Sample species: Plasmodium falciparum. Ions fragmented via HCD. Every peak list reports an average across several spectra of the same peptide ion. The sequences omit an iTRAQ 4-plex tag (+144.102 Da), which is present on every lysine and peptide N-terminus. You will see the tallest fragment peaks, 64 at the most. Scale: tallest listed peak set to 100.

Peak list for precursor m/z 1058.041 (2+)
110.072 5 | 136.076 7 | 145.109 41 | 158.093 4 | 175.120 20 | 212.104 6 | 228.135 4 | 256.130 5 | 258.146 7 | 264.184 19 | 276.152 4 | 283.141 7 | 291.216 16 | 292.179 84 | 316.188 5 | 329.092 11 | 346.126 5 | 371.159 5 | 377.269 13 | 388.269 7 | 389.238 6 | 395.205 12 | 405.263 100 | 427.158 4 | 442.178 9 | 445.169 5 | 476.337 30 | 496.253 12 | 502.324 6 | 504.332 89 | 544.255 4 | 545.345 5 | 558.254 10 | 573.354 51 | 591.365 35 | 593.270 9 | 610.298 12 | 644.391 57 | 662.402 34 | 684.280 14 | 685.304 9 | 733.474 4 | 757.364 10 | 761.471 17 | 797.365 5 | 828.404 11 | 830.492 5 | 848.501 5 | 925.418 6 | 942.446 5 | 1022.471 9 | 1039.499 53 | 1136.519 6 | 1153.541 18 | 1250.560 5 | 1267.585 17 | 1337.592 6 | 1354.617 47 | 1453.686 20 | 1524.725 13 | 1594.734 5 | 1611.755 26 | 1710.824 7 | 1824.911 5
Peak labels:
| m/z | ion |
|---|---|
| 175.120 | y(1) |
| 395.205 | y(3) |
| 496.253 | y(4) |
| 610.298 | y(5) |
| 757.364 | y(6) |
| 828.404 | y(7) |
| 942.446 | y(8) |
| 1039.499 | y(9) |
| 1153.541 | y(10) |
| 1267.585 | y(11) |
| 1354.617 | y(12) |
| 1453.686 | y(13) |
| 1524.725 | y(14) |
| 1611.755 | y(15) |
| 1710.824 | y(16) |
| 292.179 | b(1) |
| 405.263 | b(2) |
| 504.332 | b(3) |
| 591.365 | b(4) |
| 662.402 | b(5) |
| 761.471 | b(6) |
| 848.501 | b(7) |
| 158.093 | y(1)-NH3 |
| 593.270 | y(5)-NH3 |
| 925.418 | y(8)-NH3 |
| 1022.471 | y(9)-NH3 |
| 1136.519 | y(10)-NH3 |
| 1250.560 | y(11)-NH3 |
| 1337.592 | y(12)-NH3 |
| 1594.734 | y(15)-NH3 |
| 573.354 | b(4)-H2O |
| 644.391 | b(5)-H2O |
| 830.492 | b(7)-H2O |
| 264.184 | a(1) |
| 377.269 | a(2) |
| 476.337 | a(3) |
| 733.474 | a(6) |
| 212.104 | int(NP) |
| 258.146 | int(VSA) |
| 283.141 | int(PNA) |
| 544.255 | int(PNAFN) |
| 136.076 | imm Y |
| 145.109 | whole tag |
Suggested sequence: FLVSAVSNNPNAFNTGYR
Chance of being right: 99%
Alternatives: none in contention
Chemical formula: C92[13C]3H143N26[15N]O28
Calculated monoisotopic mass: 2114.0667 Da